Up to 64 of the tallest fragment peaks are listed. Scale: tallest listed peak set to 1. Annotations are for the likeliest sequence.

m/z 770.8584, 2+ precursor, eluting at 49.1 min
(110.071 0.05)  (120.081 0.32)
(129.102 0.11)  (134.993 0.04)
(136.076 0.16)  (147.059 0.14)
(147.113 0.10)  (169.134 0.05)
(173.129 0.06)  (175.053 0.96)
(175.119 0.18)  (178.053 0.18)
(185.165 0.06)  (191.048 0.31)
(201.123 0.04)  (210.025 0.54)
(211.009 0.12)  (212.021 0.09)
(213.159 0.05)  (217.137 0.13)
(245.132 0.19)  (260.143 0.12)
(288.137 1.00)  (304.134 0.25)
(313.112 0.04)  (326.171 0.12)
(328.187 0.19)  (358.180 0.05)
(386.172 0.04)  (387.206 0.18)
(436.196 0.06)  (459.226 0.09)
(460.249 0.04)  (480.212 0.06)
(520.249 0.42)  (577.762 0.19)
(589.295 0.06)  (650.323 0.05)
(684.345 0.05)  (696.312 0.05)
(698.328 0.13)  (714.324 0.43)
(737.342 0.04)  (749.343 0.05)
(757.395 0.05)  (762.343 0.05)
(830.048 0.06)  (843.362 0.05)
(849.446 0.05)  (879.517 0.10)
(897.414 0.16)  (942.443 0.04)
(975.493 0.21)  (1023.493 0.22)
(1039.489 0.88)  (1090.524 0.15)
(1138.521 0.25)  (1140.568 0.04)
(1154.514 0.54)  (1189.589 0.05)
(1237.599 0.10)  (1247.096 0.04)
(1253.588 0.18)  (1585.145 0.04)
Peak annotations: y(1) +K = 147.113, y(4) +GEM(+15.99) = 480.212, y(6) +PH = 714.324, y(7) +E = 843.362, y(8) +V = 942.443, y(9) +P = 1039.489, y(9)(2+) = 520.249, y(10) +D = 1154.514, y(10)(2+) = 577.762, y(11) +V = 1253.588, b(1) +(+43.01)-M = 175.053, b(2) +I = 288.137, b(3) +V = 387.206, y(1)-H2O = 129.102, y(6)-CH4SO = 650.323, y(6)-H2O = 696.312, y(9)-CH4SO = 975.493, y(11)-CH4SO = 1189.589, a(1) = 147.059, a(2) = 260.143, precursor-NH3(2+) = 762.343, internal-IV-CO = 185.165, internal-IV = 213.159, internal-PVE = 326.171, internal-IVD = 328.187, imm H = 110.071
Possible identities:
1) (+43.01)-MIVDPVEPHGEM(+15.99)K [highly likely]
Mods: carbamylation on the N-terminus and oxidation on M12 | Molecular formula: C65H105N17O22S2 | Precursor mass error: -2.5 ppm | Bond coverage: 9 of 12 | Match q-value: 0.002 | Taxon: Homo sapiens | Measured neutral mass: 1539.702 Da

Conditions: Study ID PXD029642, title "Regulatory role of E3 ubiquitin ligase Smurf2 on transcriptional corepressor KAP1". Species sampled: Homo sapiens. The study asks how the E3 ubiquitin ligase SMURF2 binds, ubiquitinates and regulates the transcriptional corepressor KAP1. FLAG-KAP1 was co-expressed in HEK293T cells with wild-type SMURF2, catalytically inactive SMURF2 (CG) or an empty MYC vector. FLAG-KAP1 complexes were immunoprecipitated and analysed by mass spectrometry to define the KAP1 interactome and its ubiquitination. The protease here was trypsin. Instrument: Q Exactive; fragmentation: HCD.